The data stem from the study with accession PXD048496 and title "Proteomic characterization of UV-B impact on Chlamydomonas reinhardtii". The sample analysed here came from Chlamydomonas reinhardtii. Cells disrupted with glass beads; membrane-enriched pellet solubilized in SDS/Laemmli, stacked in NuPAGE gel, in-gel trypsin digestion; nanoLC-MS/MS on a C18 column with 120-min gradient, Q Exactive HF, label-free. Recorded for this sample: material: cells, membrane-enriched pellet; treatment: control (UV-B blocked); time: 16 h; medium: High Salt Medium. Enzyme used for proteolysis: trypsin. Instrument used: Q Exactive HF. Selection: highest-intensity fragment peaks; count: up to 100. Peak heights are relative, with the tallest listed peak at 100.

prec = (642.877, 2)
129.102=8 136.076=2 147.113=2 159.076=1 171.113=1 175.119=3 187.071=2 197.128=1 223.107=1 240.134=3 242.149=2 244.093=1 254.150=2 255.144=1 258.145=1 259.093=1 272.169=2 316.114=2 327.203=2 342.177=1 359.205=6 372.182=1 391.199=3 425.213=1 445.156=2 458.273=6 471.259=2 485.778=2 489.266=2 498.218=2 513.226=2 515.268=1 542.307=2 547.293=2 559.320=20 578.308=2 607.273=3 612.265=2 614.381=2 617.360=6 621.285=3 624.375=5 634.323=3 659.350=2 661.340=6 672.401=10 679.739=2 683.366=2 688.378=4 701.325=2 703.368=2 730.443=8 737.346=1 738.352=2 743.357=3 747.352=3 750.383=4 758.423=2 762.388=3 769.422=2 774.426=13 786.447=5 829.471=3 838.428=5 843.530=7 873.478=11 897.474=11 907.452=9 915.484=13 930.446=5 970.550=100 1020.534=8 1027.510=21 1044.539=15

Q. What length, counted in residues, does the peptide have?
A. A total of 11 residues.

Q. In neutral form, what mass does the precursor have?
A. 1283.739 Da. Working: subtract the proton mass 1.00728 from the m/z, then multiply by 2.

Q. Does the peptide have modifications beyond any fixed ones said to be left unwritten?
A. None.

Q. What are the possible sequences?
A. VSKPVLNMLQR, 95%

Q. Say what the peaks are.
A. y1 175.12; VLN internal 327.20; y8^2 485.78; y4 547.29; y5 661.34; y6 774.43; y8 970.55

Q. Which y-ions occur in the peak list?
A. y1, y4, y5, y6 and y8.